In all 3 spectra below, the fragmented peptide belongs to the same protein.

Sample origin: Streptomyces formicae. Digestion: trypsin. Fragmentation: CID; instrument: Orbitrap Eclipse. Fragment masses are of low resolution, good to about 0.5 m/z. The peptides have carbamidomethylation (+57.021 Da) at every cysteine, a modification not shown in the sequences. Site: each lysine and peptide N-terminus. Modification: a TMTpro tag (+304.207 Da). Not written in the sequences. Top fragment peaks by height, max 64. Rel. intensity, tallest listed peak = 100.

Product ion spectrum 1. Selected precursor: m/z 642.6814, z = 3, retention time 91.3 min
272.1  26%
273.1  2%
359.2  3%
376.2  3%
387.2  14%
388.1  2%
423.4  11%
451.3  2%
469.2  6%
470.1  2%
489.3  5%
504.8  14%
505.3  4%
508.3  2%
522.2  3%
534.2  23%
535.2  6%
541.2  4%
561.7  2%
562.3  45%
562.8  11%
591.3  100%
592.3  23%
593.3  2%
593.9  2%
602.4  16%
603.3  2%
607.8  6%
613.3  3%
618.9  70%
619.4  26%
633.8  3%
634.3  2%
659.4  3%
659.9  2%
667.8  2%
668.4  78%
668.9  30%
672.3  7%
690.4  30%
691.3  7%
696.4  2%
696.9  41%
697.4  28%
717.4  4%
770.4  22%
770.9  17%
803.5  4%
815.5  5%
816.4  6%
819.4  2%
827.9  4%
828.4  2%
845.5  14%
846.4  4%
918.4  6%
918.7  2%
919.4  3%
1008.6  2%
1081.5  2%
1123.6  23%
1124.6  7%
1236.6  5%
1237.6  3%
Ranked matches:
#1 ALLDQYDLVGFDPR 0.99
Identified fragments:
272.1  26% [y(2)]
273.1  2% [none]
359.2  3% [none]
376.2  3% [b(1)]
387.2  14% [y(3)]
388.1  2% [y(3) 13C]
423.4  11% [b(5) 2+]
451.3  2% [none]
469.2  6% [none]
470.1  2% [none]
489.3  5% [b(2)]
504.8  14% [b(6) 2+]
505.3  4% [none]
508.3  2% [none]
522.2  3% [none]
534.2  23% [y(4)]
535.2  6% [y(4) 13C]
541.2  4% [y(9) 2+]
561.7  2% [none]
562.3  45% [b(7) 2+]
562.8  11% [none]
591.3  100% [y(5)]
592.3  23% [y(5) 13C]
593.3  2% [none]
593.9  2% [none]
602.4  16% [b(3)]
603.3  2% [b(3) 13C]
607.8  6% [none]
613.3  3% [none]
618.9  70% [b(8) 2+]
619.4  26% [none]
633.8  3% [none]
634.3  2% [none]
659.4  3% [b(9)-H2O 2+]
659.9  2% [none]
667.8  2% [none]
668.4  78% [b(9) 2+]
668.9  30% [none]
672.3  7% [y(6)-H2O]
690.4  30% [y(6)]
691.3  7% [y(6) 13C]
696.4  2% [none]
696.9  41% [b(10) 2+]
697.4  28% [none]
717.4  4% [b(4)]
770.4  22% [b(11) 2+]
770.9  17% [none]
803.5  4% [y(7)]
815.5  5% [none]
816.4  6% [none]
819.4  2% [none]
827.9  4% [b(12) 2+]
828.4  2% [none]
845.5  14% [b(5)]
846.4  4% [b(5) 13C]
918.4  6% [y(8)]
918.7  2% [none]
919.4  3% [none]
1008.6  2% [b(6)]
1081.5  2% [y(9)]
1123.6  23% [b(7)]
1124.6  7% [b(7) 13C]
1236.6  5% [b(8)]
1237.6  3% [b(8) 13C]

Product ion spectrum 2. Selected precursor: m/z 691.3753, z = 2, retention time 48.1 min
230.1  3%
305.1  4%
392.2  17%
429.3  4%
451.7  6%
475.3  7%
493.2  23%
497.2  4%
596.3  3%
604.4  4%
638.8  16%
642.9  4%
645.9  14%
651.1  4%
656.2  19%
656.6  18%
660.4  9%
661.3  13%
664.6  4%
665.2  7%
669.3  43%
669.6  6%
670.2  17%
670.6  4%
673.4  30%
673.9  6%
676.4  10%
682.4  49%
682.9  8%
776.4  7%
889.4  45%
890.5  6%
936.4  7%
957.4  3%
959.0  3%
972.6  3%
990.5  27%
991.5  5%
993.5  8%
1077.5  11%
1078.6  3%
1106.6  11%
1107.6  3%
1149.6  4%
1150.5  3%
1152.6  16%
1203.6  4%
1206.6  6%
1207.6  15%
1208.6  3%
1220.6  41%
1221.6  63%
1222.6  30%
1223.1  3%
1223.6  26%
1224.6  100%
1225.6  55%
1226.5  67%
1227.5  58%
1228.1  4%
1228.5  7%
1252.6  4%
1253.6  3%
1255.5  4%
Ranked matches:
#1 STPVSCGLTR 0.99
Identified fragments:
230.1  3% [none]
305.1  4% [none]
392.2  17% [b(1)]
429.3  4% [none]
451.7  6% [none]
475.3  7% [b(2)-H2O]
493.2  23% [b(2)]
497.2  4% [none]
596.3  3% [none]
604.4  4% [none]
638.8  16% [none]
642.9  4% [none]
645.9  14% [none]
651.1  4% [none]
656.2  19% [none]
656.6  18% [none]
660.4  9% [none]
661.3  13% [a(4)]
664.6  4% [none]
665.2  7% [none]
669.3  43% [none]
669.6  6% [none]
670.2  17% [none]
670.6  4% [none]
673.4  30% [none]
673.9  6% [none]
676.4  10% [none]
682.4  49% [prec-H2O 2+]
682.9  8% [none]
776.4  7% [b(5)]
889.4  45% [y(8)]
890.5  6% [y(8) 13C]
936.4  7% [b(6)]
957.4  3% [none]
959.0  3% [none]
972.6  3% [y(9)-H2O]
990.5  27% [y(9)]
991.5  5% [y(9) 13C]
993.5  8% [b(7)]
1077.5  11% [none]
1078.6  3% [none]
1106.6  11% [b(8)]
1107.6  3% [b(8) 13C]
1149.6  4% [none]
1150.5  3% [none]
1152.6  16% [none]
1203.6  4% [none]
1206.6  6% [none]
1207.6  15% [b(9)]
1208.6  3% [b(9) 13C]
1220.6  41% [none]
1221.6  63% [none]
1222.6  30% [none]
1223.1  3% [none]
1223.6  26% [none]
1224.6  100% [none]
1225.6  55% [none]
1226.5  67% [none]
1227.5  58% [none]
1228.1  4% [none]
1228.5  7% [none]
1252.6  4% [none]
1253.6  3% [none]
1255.5  4% [none]

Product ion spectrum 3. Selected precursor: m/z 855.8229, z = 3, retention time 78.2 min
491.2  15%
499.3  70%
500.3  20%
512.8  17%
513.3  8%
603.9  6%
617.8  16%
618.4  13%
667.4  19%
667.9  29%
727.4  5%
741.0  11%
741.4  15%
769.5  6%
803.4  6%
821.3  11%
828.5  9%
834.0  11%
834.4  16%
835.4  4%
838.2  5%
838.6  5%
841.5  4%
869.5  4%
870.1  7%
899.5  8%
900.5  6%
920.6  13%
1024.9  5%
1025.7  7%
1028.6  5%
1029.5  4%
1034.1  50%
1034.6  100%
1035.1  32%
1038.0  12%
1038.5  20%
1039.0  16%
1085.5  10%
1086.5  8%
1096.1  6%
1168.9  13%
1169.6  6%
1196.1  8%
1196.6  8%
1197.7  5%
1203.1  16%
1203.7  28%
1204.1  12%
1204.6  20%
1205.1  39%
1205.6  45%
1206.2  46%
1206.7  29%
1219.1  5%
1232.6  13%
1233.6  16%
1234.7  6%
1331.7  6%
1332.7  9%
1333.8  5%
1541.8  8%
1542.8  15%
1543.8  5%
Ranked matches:
#1 ADTKPIVFGEATLDGPAVR 0.99
Identified fragments:
491.2  15% [b(2)]
499.3  70% [y(5)]
500.3  20% [y(5) 13C]
512.8  17% [b(4) 2+]
513.3  8% [none]
603.9  6% [none]
617.8  16% [b(6) 2+]
618.4  13% [none]
667.4  19% [b(7) 2+]
667.9  29% [none]
727.4  5% [y(7)]
741.0  11% [b(8) 2+]
741.4  15% [none]
769.5  6% [b(9) 2+]
803.4  6% [none]
821.3  11% [none]
828.5  9% [y(8)]
834.0  11% [none]
834.4  16% [b(10) 2+]
835.4  4% [none]
838.2  5% [none]
838.6  5% [none]
841.5  4% [none]
869.5  4% [b(11) 2+]
870.1  7% [none]
899.5  8% [y(9)]
900.5  6% [y(9) 13C]
920.6  13% [none]
1024.9  5% [none]
1025.7  7% [none]
1028.6  5% [y(10)]
1029.5  4% [none]
1034.1  50% [b(14) 2+]
1034.6  100% [none]
1035.1  32% [none]
1038.0  12% [none]
1038.5  20% [y(17) 2+]
1039.0  16% [none]
1085.5  10% [y(11)]
1086.5  8% [y(11) 13C]
1096.1  6% [none]
1168.9  13% [none]
1169.6  6% [none]
1196.1  8% [b(18) 2+]
1196.6  8% [none]
1197.7  5% [none]
1203.1  16% [none]
1203.7  28% [none]
1204.1  12% [none]
1204.6  20% [none]
1205.1  39% [none]
1205.6  45% [none]
1206.2  46% [none]
1206.7  29% [none]
1219.1  5% [none]
1232.6  13% [y(12)]
1233.6  16% [none]
1234.7  6% [none]
1331.7  6% [y(13)]
1332.7  9% [none]
1333.8  5% [none]
1541.8  8% [y(15)]
1542.8  15% [none]
1543.8  5% [none]

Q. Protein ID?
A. Putative exported protease (KY5_7658, A0A291QME0).

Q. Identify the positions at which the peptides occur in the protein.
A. ALLDQYDLVGFDPR (141-154), STPVSCGLTR (159-168), ADTKPIVFGEATLDGPAVR (316-334).

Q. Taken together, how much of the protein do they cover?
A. In residues: 43 of 519, or 8%.